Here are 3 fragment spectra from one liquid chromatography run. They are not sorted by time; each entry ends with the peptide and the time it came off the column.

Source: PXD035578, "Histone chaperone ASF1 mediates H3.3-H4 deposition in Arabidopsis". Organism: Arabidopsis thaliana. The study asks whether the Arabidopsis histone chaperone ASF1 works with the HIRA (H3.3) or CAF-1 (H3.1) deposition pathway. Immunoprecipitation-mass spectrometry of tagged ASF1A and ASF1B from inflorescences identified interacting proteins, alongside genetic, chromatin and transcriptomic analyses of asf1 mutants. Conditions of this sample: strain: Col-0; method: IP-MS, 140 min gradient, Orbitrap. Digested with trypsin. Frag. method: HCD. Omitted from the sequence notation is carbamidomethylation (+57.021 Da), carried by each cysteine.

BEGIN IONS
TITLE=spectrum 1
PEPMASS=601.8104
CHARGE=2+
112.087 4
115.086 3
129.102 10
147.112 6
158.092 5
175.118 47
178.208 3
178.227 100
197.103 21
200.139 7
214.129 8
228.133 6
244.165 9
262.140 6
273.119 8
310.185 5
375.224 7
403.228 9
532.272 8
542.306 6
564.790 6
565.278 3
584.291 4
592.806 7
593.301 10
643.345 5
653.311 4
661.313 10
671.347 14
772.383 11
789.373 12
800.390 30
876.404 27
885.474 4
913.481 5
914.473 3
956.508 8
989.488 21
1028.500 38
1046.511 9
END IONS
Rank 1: GRLSQEEIDR (confidence 0.99)
Fragment annotation:
ion	m/z
y1	175.118
b9	1028.500
b7	800.390
y7	876.404
y8	989.488
b2-17	197.103
b6	671.347
y6	789.373
y5	661.313
precursor-17^2	593.301
y3	403.228
b2	214.129
y4	532.272
y2-17	273.119
precursor-18^2	592.806
y9-17^2	564.790
b5	542.306
y1-17	158.092
b3-17	310.185
b8	913.481
R-17 immonium	112.087
a8	885.474
Eluted at 17.2 min

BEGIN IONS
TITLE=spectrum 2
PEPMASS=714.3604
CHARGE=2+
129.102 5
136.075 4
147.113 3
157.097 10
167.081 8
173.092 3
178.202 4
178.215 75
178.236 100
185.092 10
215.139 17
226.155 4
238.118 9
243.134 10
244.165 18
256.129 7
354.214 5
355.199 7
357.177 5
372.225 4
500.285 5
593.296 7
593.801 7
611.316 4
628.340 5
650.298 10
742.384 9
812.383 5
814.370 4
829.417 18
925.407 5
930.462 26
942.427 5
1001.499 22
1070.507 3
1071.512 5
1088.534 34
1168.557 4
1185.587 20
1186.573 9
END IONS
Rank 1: IEPSATSNQQQPK (confidence 0.99)
Fragment annotation:
ion	m/z
y10	1088.534
y8	930.462
y9	1001.499
y11	1185.587
y7	829.417
y2	244.165
a2	215.139
int. PS	185.092
int. PS-28	157.097
b2	243.134
y6	742.384
int. PSA-18	238.118
int. PS-18	167.081
y3-17	355.199
y11^2+i	593.801
y11^2	593.296
int. PSA	256.129
y7-17	812.383
y1-18	129.102
y4	500.285
y5	628.340
y3-18	354.214
int. PSAT	357.177
y10-17	1071.512
y2-18	226.155
y11-17	1168.557
y3	372.225
y5-17	611.316
y1	147.113
int. AT	173.092
Eluted at 12.4 min

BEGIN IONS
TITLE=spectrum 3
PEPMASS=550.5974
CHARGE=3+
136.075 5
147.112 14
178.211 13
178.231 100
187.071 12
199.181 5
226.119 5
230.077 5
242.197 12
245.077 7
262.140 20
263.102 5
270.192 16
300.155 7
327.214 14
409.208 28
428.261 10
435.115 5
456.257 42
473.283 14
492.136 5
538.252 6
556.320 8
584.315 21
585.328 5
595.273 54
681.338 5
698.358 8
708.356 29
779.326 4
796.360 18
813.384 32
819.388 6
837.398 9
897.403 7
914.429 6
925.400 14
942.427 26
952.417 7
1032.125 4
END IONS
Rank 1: RIGEQNDELGEFDK (confidence 0.99)
Fragment annotation:
ion	m/z
y5	595.273
b4	456.257
b7	813.384
y6	708.356
y3	409.208
b8	942.427
b5	584.315
y2	262.140
b7-17	796.360
b2	270.192
b3	327.214
b8-17	925.400
y1	147.112
int. GE	187.071
a2	242.197
a4	428.261
y7	837.398
a5	556.320
b6	698.358
int. IGE	300.155
int. DE	245.077
y8	952.417
y7-18	819.388
y4	538.252
a8	914.429
int. ND	230.077
b6-17	681.338
int. FD	263.102
Eluted at 47.8 min